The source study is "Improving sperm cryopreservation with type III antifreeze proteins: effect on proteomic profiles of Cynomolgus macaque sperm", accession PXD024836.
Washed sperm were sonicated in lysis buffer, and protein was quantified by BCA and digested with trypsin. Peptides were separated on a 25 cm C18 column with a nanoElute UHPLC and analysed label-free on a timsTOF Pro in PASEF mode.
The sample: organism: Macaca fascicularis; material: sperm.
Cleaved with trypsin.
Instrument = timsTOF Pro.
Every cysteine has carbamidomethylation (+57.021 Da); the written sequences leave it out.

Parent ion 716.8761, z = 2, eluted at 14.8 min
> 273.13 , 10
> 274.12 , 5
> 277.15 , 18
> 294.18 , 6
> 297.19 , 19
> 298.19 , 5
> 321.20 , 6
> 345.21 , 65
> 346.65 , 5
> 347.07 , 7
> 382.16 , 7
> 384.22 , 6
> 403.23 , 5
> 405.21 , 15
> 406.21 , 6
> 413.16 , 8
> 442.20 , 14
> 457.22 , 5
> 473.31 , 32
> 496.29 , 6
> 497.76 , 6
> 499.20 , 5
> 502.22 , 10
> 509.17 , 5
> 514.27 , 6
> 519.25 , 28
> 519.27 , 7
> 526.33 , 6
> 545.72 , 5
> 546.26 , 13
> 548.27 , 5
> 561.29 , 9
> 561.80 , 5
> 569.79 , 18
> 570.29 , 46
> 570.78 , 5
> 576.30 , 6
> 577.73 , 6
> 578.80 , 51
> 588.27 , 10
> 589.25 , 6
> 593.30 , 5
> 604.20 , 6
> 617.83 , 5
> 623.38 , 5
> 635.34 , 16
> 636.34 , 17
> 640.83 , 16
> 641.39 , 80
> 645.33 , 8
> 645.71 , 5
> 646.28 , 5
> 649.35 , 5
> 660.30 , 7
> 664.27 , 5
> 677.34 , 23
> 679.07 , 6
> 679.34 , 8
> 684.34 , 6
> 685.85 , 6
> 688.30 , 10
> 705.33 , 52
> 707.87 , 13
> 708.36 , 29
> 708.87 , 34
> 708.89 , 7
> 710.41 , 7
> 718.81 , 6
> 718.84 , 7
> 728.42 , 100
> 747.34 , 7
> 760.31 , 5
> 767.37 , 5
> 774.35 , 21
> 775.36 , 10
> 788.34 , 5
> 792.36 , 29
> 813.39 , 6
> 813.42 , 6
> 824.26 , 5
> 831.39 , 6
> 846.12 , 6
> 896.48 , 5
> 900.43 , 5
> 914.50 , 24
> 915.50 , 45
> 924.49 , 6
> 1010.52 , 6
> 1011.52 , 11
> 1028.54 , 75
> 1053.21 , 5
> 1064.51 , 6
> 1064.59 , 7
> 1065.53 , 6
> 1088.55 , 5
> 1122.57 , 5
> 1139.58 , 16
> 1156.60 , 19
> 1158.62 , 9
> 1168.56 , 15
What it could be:
1. YLQNWSPAKPTK | 0.99
Precursor mass error: -9.3 ppm
Bonds covered: 9 of 11
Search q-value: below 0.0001
What each peak is:
mz,ion
277.15,b2
321.20,y6^2
345.21,y3
405.21,b3
442.20,int. WSPA
473.31,y4
502.22,b4-17
519.25,b4
526.33,y5-18
569.79,y10-18^2
570.29,y10-17^2
578.80,y10^2
593.30,b10^2
623.38,y6-18
635.34,y11^2
641.39,y6
677.34,a5
688.30,b5-17
705.33,b5
707.87,prec-18^2
708.36,prec-17^2
708.87,prec-17^2 13C
710.41,y7-18
728.42,y7
774.35,b6-18
792.36,b6
896.48,y8-18
914.50,y8
1010.52,y9-18
1011.52,y9-17
1028.54,y9
1088.55,b9
1139.58,y10-17
1156.60,y10
1168.56,b10-17